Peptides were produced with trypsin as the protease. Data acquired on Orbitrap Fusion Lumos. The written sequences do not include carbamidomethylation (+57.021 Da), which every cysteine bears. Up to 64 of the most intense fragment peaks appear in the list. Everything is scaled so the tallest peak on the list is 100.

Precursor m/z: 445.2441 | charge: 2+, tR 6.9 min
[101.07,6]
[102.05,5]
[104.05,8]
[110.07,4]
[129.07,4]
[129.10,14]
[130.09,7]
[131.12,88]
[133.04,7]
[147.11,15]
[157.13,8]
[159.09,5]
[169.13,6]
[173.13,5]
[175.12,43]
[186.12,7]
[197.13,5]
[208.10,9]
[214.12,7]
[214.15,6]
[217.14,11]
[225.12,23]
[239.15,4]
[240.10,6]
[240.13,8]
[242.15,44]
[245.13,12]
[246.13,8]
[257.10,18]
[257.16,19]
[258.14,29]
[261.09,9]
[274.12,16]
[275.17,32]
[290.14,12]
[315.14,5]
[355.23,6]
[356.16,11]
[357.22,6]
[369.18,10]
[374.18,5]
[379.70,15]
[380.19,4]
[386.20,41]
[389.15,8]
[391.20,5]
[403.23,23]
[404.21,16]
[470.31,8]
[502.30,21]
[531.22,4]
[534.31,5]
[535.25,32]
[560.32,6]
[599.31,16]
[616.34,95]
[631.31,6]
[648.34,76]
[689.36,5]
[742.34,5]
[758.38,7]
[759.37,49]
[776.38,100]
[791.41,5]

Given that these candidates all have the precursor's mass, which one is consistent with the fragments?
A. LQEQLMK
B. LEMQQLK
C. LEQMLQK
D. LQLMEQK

The answer is D, LQLMEQK. Matched fragment ions of the b and y series: 3 for A, 2 for B, 2 for C and 7 for D.

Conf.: near certain
Explained peaks:
y5	648.34
y6-17	759.37
b2	242.15
y3-18	386.20
y4	535.25
y2	275.17
y2-17	258.14
b2-17	225.12
y2-18	257.16
y3	404.21
y1	147.11
y6-18^2	379.70
y1-18	129.10
int. MEQ	389.15
Imm-M	104.05
y6-18	758.38
y1-17	130.09
y5-17	631.31
b3	355.23
Imm-Q	101.07
a2	214.15
Imm-E	102.05
y6-17^2	380.19